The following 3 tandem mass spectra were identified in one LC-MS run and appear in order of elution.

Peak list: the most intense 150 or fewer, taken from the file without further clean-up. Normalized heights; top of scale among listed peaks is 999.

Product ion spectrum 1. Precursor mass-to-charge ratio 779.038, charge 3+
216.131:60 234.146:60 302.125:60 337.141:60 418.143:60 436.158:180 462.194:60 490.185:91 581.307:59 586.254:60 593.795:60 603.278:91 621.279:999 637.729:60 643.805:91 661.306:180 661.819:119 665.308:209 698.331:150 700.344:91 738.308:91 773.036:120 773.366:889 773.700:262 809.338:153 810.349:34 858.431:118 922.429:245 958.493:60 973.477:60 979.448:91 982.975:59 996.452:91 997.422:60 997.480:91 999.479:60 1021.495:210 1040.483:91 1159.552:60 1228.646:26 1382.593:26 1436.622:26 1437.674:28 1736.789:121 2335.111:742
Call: QKDQVDGKDYHVLANNM[+15.9949]ESK - 0.90
Bonds covered: 8 of 19
Residues whose order the peaks leave open: Q1-V5, D6-K8, Y10-H11, N15-E18, S19-K20
Interpreted peaks: 773.37 = parent-NH3^3 | 773.70 = parent-NH3^3 M+1 | 922.43 = y8 | 1021.50 = y9 | 661.31 = y11^2 | 809.34 = y7 | 698.33 = b12-H2O^2 | 1736.79 = y15 | 773.04 = parent-H2O^3 | 858.43 = y8-CH4SO | 738.31 = y6 | 216.13 = y2-H2O | 234.15 = y2 | 1159.55 = b10-H2O | 581.31 = b5-H2O | 1436.62 = y12

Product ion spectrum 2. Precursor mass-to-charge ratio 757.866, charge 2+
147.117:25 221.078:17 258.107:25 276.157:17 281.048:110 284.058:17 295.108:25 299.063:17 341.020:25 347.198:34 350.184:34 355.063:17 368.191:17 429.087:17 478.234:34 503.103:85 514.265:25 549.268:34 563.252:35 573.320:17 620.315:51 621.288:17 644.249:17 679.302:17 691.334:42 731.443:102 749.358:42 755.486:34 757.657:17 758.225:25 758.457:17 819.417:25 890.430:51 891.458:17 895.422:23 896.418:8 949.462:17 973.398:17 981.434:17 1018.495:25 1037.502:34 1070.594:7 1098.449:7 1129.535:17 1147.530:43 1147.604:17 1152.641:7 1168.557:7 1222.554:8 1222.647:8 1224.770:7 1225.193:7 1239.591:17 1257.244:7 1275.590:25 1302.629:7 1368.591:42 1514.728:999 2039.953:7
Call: [-17.0265]-QKQEQAQAAAMAEK - 0.99
Bonds covered: 12 of 13
Residues whose order the peaks leave open: Q1-K2
Interpreted peaks: 1514.73 = parent | 620.32 = y6 | 890.43 = y9 | 1147.53 = y11 | 691.33 = y7 | 749.36 = parent-NH3^2 | 1368.59 = b13 | 347.20 = y3 | 350.18 = b3-H2O | 478.23 = y4 | 549.27 = y5 | 1037.50 = b10 | 819.42 = y8 | 1018.50 = y10 | 1275.59 = y12 | 895.42 = b8 | 276.16 = y2 | 368.19 = b3 | 679.30 = b6-NH3 | 1129.54 = y11-H2O | 1239.59 = b12 | 1222.55 = b12-NH3 | 896.42 = b8 M+1 | 1168.56 = b11

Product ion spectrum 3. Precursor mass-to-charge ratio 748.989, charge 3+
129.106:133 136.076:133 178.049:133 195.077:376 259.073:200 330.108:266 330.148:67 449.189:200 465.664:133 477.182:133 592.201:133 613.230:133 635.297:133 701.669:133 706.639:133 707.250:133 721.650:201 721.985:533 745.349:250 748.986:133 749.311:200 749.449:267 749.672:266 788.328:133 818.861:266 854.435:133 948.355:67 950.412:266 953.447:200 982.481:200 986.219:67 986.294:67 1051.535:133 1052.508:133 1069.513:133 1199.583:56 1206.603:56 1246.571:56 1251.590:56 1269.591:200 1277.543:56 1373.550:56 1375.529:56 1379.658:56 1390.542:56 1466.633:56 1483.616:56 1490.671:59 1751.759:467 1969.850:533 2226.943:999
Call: QM[+15.9949]AFDM[+15.9949]GYAESQKAEQEHI - 0.90
Bonds covered: 8 of 18
Residues whose order the peaks leave open: Q1-M2, A3-F4, G7-Y8, A9-E10, K13-I19
Interpreted peaks: 1969.85 = y17 | 1751.76 = y15 | 330.11 = b3-NH3 | 818.86 = y14^2 | 745.35 = y13^2 | 259.07 = b2-NH3 | 982.48 = y8 | 1269.59 = y11 | 136.08 = imm Y | 477.18 = b4-NH3 | 592.20 = b5-NH3 | 635.30 = y11^2 | 748.99 = parent^3 | 854.44 = y7 | 1051.54 = y9-H2O | 1052.51 = y9-NH3 | 1069.51 = y9 | 1251.59 = y11-H2O

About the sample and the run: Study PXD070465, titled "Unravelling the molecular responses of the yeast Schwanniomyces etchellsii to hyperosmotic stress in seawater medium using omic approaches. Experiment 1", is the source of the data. The sample: organism: Schwanniomyces etchellsii; strain: CECT 11406; material: yeast cells. enzyme=trypsin. Acquisition was done on TripleTOF 6600+.